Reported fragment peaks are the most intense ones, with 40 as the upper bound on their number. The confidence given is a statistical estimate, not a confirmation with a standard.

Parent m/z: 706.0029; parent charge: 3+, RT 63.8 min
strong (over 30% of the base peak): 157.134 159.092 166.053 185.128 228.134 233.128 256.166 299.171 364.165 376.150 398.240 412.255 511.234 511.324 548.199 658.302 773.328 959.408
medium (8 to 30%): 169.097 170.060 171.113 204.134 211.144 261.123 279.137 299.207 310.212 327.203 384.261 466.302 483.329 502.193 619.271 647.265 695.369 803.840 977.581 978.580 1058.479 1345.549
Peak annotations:
* 204.134 = y2 +GK
* 364.165 = y3 +C(cam)
* 511.234 = y4 +F
* 658.302 = y5 +F
* 773.328 = y6 +D
* 959.408 = y7 +W
* 1058.479 = y8 +V
* 1345.549 = y11 +DGD
* 185.128 = b2 +AI
* 256.166 = b3 +A
* 412.255 = b5 +VG
* 511.324 = b6 +V
* 157.134 = a2
* 384.261 = a5
* 483.329 = a6
* 171.113 = internal AV
* 228.134 = internal AVG
* 233.128 = internal PY-CO
* 261.123 = internal PY
* 327.203 = internal AVGV
* 376.150 = internal PYD
* 548.199 = internal PYDGD
* 647.265 = internal PYDGDV
* 159.092 = immonium W
Peptide call: AIAVGVPYDGDVWDFFC(cam)GK 0.99
Mods: carbamidomethylation on C17
Elemental formula: C99H138N22O28S
Theoretical neutral mass: 2114.9772 Da
Precursor error: +4.6 ppm
Explained intensity: 75%
Bonds covered: 12 of 18
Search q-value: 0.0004
Source protein: Iron-containing alcohol dehydrogenase (Cthe_0101, A3DBL3)
Position in protein: 106-124
Order taken from the database: A1-I2, V4-G5, P7-Y8, D9-D11, G18-K19

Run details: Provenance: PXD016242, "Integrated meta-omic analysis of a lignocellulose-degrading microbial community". Sample details: organism: SEM1b microbial consortium (Ruminiclostridium thermocellum, Coprothermobacter proteolyticus, Methanothermobacter thermautotrophicus and others); material: cells from culture; medium: spruce cellulose medium; time: 38 h. Peptides were generated by digestion with trypsin. For these measurements the instrument was Q Exactive and fragmentation was done by HCD.